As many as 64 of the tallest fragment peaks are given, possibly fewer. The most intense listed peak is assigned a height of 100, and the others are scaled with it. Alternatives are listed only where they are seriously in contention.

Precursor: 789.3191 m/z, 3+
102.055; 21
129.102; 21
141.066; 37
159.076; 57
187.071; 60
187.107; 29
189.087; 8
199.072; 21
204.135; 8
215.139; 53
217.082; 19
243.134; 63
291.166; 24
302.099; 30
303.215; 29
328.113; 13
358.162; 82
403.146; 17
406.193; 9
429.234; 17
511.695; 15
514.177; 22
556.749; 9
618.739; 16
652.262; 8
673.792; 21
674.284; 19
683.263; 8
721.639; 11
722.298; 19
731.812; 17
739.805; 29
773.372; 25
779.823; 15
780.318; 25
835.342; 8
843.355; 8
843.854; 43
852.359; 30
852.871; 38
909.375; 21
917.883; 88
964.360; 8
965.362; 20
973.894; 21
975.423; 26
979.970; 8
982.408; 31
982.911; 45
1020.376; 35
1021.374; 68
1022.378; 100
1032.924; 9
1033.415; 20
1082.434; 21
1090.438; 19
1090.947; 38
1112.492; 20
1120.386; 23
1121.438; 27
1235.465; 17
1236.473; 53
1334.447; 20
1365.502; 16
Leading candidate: GEDTEMQNDSFHSDSHMDRK
ID confidence: 0.99
Molecular formula: C93H140N30O39S2; Error: +0.8 ppm; Intensity explained: 44%; Cleavages seen: 10 of 19; Organism: Homo sapiens; Neutral mass: 2364.935 Da
Peak annotations: 917.883 y15²⁺, 187.071 b2, 159.076 a2, 982.911 y16²⁺ 13C, 843.854 y14-NH3²⁺, 1090.947 y18²⁺ 13C, 982.408 y16²⁺, 302.099 b3, 852.359 y14²⁺, 303.215 y2, 975.423 y8, 773.372 y6, 780.318 y13-NH3²⁺ 13C, 514.177 b5-H2O, 673.792 y11²⁺, 973.894 y16-NH3²⁺, 129.102 y1-H2O, 909.375 y15-NH3²⁺, 102.055 E immonium, 1112.492 y9, 1090.438 y18²⁺, 722.298 y12-H2O²⁺, 403.146 b4, 779.823 y13-NH3²⁺, 556.749 y9²⁺, 1032.924 y17²⁺, 843.355 y14-H2O²⁺

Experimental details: The sample was prepared from Homo sapiens. Experimental condition: method: Q Exactive, LC-MS/MS. Digestion enzyme: trypsin. Ions fragmented via HCD.